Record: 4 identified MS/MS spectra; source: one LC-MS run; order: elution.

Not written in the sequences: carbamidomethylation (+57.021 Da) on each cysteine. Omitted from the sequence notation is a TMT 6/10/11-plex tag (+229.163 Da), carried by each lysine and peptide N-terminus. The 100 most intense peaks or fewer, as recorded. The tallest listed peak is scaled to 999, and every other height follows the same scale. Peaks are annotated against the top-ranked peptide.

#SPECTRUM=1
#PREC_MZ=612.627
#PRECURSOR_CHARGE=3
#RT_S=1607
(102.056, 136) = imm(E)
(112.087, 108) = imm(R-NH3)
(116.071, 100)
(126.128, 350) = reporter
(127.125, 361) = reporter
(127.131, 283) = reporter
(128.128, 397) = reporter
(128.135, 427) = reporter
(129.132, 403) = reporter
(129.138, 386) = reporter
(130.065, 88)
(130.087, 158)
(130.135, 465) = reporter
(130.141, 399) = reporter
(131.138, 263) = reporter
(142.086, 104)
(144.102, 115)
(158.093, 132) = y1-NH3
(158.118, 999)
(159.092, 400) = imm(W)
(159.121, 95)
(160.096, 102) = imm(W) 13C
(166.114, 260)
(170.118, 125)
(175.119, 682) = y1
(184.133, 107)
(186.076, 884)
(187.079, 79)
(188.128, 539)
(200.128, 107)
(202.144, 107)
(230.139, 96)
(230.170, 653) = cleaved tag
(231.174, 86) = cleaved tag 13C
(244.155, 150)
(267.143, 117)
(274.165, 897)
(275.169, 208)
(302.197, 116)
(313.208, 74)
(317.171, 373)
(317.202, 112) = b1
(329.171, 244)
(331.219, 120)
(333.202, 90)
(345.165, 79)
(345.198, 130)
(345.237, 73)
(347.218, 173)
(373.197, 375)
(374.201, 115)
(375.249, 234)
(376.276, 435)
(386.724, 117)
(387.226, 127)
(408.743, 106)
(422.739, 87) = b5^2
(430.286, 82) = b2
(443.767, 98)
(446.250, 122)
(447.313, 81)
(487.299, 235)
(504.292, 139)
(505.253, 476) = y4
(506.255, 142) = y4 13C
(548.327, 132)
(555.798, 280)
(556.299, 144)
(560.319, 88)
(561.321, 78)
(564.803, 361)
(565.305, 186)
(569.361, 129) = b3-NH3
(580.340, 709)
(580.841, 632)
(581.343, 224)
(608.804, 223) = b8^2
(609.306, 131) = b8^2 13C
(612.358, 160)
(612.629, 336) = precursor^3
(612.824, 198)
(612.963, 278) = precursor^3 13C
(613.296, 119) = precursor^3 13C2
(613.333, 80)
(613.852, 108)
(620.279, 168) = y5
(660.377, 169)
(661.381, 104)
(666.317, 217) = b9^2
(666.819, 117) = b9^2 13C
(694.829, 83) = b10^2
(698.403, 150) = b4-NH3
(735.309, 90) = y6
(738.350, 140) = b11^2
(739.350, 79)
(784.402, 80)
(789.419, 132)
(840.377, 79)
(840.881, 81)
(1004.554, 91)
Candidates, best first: {"SLREEQEDDGSWR": 0.99}
Elemental formula: C73[13C]4H119N22[15N]O29; From protein: GRB10-interacting GYF protein 1 (Gigyf1, Q99MR1)

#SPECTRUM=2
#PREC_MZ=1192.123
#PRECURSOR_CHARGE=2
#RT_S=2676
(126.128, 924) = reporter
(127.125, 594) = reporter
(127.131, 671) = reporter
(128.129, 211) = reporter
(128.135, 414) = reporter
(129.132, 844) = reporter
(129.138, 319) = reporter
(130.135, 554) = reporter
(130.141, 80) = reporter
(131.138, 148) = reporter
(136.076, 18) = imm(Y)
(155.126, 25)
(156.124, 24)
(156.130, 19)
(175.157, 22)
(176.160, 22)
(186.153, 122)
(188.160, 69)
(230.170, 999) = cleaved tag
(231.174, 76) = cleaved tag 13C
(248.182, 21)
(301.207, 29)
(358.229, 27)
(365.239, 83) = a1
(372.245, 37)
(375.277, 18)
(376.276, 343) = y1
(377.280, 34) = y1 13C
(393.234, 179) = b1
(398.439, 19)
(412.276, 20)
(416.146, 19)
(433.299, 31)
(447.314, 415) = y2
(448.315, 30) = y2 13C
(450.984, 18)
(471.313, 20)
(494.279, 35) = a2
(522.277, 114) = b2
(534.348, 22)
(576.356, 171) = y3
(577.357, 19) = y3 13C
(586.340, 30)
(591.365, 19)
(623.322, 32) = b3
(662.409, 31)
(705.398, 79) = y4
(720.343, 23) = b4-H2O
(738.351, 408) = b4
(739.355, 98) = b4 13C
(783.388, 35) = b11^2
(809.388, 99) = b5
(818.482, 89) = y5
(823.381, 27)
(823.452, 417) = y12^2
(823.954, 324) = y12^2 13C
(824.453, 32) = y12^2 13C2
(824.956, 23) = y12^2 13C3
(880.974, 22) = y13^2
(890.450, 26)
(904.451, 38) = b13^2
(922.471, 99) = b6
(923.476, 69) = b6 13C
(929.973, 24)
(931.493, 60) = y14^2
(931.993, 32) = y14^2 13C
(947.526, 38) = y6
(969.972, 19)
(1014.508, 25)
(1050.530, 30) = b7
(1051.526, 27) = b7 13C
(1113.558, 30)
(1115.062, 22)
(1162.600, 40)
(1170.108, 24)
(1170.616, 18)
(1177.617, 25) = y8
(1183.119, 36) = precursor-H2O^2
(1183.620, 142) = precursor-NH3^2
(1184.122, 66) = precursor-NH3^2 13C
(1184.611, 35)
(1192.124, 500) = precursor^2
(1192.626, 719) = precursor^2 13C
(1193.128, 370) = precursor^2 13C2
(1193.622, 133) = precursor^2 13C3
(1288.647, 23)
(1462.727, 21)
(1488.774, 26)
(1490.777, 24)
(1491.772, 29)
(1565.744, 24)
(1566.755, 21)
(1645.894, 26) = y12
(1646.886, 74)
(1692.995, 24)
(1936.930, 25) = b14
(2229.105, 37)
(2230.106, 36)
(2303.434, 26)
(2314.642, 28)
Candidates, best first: {"YETDAIQRTEELEEAK": 0.99}
Elemental formula: C97[13C]8H169N23[15N]2O37

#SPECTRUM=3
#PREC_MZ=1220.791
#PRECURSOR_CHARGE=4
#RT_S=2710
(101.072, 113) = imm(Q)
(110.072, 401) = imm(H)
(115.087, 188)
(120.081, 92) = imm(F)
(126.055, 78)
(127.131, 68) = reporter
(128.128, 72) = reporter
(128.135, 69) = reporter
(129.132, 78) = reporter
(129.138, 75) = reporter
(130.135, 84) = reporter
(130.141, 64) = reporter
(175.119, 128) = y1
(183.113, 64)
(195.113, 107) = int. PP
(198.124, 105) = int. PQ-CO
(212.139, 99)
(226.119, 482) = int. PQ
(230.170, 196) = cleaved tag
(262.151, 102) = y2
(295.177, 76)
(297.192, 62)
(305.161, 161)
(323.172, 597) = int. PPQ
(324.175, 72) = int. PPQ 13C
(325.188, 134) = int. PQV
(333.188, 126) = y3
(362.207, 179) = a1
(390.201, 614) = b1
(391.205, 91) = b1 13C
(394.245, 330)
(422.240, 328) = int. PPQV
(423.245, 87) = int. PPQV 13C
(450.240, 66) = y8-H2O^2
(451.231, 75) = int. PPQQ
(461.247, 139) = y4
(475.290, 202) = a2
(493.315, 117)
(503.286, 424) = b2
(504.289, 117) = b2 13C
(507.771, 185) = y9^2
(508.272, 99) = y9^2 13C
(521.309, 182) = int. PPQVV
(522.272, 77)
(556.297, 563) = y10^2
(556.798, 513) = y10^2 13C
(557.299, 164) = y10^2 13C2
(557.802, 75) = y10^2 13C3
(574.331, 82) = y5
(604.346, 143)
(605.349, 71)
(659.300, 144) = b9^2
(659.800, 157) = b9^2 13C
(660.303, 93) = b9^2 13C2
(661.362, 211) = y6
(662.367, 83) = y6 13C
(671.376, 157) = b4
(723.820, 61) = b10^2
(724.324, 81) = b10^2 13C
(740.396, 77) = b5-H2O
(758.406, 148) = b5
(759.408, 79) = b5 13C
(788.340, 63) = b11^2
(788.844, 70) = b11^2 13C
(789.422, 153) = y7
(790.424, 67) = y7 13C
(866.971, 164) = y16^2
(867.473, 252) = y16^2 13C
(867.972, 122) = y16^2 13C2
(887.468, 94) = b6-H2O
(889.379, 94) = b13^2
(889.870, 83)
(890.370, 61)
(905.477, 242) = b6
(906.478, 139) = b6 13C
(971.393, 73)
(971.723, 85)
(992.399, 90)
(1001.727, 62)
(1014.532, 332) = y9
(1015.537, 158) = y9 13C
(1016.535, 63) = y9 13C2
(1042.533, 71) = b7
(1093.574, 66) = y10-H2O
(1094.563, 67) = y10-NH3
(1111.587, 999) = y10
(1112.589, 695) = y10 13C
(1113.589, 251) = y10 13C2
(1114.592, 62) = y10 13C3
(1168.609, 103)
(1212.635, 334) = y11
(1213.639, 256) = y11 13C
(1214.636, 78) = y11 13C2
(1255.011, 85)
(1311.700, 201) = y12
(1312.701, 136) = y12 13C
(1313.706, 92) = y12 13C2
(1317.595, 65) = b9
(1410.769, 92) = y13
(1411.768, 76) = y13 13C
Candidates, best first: {"CIPASFHCDEESDCPDRSDEFGCM[+15.9949]PPQVVTPPQQSIQASR": 0.99}
Elemental formula: C199[13C]4H312N57[15N]O72S5; From protein: Basement membrane-specific heparan sulfate proteoglycan core protein (Hspg2, Q05793)

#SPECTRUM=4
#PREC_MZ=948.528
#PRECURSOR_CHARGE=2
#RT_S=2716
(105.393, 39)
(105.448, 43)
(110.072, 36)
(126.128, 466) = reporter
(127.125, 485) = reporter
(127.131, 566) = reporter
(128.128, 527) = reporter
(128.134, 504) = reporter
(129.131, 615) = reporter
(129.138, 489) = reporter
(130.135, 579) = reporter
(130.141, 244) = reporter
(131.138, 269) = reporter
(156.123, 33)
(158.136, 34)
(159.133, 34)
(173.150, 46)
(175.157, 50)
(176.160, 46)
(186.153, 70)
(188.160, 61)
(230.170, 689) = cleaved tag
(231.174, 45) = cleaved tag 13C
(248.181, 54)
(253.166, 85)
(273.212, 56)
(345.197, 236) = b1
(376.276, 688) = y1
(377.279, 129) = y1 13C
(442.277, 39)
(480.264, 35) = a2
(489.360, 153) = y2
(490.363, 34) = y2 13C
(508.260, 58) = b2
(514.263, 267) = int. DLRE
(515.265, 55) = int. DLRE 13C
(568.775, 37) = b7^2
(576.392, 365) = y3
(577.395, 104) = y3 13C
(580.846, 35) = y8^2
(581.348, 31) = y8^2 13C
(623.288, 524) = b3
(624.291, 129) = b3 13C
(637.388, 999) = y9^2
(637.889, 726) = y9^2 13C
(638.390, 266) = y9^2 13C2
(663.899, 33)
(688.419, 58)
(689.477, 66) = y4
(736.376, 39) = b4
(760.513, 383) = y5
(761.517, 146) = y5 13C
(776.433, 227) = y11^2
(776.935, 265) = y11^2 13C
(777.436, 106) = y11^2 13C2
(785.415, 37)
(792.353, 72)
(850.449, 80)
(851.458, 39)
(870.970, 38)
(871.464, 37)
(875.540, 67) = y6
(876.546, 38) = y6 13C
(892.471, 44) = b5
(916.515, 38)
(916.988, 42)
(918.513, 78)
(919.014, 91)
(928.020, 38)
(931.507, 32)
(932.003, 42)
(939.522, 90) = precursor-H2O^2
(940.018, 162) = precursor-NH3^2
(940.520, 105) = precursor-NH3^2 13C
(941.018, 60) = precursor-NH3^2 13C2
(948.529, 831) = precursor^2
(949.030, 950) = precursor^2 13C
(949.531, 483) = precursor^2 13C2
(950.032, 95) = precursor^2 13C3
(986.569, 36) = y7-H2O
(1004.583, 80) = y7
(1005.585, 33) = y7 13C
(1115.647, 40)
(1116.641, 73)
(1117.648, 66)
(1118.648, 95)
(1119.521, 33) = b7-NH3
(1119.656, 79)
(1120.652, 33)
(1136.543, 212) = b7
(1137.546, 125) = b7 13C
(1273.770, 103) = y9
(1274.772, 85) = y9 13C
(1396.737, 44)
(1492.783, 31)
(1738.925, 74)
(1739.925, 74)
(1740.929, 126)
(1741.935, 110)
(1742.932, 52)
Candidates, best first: {"DYDLREDAISIK": 0.99}
Elemental formula: C78[13C]8H140N18[15N]2O27; From protein: Nebulin (Neb, A0A571BF58)

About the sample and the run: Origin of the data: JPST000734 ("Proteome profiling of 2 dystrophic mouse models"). Organism(s): Mus musculus. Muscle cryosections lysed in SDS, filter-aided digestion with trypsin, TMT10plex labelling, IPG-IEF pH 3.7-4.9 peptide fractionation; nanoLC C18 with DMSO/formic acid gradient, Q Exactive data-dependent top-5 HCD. Experimental condition: strain: C57BL/6 background; material: tibialis anterior muscle; health: mixed: healthy and Duchenne muscular dystrophy models; time: 16 weeks of age; multiplexed genotypes: wild type, mdx, mdx52 (3 mice each); fraction: IEF fraction 26. Proteins were subjected to digestion with trypsin. Instrument = Q Exactive; fragmentation = HCD.